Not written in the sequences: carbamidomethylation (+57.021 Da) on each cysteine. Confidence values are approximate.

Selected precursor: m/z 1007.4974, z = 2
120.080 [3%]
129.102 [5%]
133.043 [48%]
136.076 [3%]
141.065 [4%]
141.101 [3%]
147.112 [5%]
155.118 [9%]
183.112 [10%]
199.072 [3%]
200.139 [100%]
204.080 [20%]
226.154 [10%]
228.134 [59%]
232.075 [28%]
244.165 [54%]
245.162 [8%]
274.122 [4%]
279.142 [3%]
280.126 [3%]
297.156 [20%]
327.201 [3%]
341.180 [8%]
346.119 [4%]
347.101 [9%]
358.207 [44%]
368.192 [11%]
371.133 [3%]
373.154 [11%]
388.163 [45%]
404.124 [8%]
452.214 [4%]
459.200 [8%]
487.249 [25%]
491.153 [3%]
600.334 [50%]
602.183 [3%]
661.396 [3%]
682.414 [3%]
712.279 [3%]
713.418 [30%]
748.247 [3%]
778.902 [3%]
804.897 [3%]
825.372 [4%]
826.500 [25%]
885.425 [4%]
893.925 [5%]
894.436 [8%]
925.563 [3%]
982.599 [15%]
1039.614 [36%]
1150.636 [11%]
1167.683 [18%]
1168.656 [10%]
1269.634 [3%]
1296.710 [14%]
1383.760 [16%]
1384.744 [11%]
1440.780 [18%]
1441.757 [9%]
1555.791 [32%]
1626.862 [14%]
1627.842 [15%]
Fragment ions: y1 147.112, y2 244.165, y3 358.207, y4 487.249, y5 600.334, y6 713.418, y7 826.500, y8 925.563, y9 982.599, y10 1039.614, y12 1296.710, y14 1440.780, y15 1555.791, y17²⁺ 893.925, b2 228.134, b3 388.163, b4 459.200, y1-H2O 129.102, y2-H2O 226.154, y3-NH3 341.180, y11-NH3 1150.636, y17-NH3²⁺ 885.425, b3-NH3 371.133, a2 200.139, int CA-CO 204.080, int CA 232.075, int IC 274.122, int GGVL 327.201, int CAN(deam) 347.101, int CAN(deam)G 404.124, imm C(cam) 133.043
Peptide call: NICAN(deam)GSEQGGVLLLENPK
Posterior probability: 99%
Mods: deamidation on N5; Formula: C84H140N24O31S; Theoretical neutral mass: 2012.9837 Da; Share of listed intensity explained: 76%; Bond coverage: 15 of 18; Source protein: Isoleucine--tRNA ligase, cytoplasmic (IARS1, P41252); Position in protein: 1086-1104; Taxon: Homo sapiens; Observed mass: 2012.980 Da

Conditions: The specimen is from Homo sapiens. Experimental condition: run type: fraction series; strain: MHCC97H; material: cells; health: hepatocellular carcinoma; method: Q Exactive, data-dependent LC-MS/MS. Peptides were fragmented with HCD.